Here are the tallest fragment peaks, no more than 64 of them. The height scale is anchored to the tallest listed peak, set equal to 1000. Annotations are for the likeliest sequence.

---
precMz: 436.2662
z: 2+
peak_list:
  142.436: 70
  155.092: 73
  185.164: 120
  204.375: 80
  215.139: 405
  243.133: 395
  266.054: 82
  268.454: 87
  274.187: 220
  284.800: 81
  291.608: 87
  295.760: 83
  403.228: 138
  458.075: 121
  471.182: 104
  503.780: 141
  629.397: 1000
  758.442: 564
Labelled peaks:
m/z 274.187: y2+ +VR
m/z 403.228: y3+ +E
m/z 629.397: y5+ +LL
m/z 758.442: y6+ +E
m/z 243.133: b2+ +LE
m/z 215.139: a2+
Likeliest peptide: LELLEVR (95%)
Mods: none | Calculated mass: 870.5175 Da | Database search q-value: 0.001 | Stretches of unproven order: V6-R7

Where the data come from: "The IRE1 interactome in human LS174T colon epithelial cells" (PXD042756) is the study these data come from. Species: Homo sapiens. Recorded for this sample: strain: LS174T; material: colon epithelial cell line. The protease here was trypsin. The spectra were recorded on Q Exactive. The peak lists were processed by MaxQuant, which moves fragments of known charge to their 1+ m/z.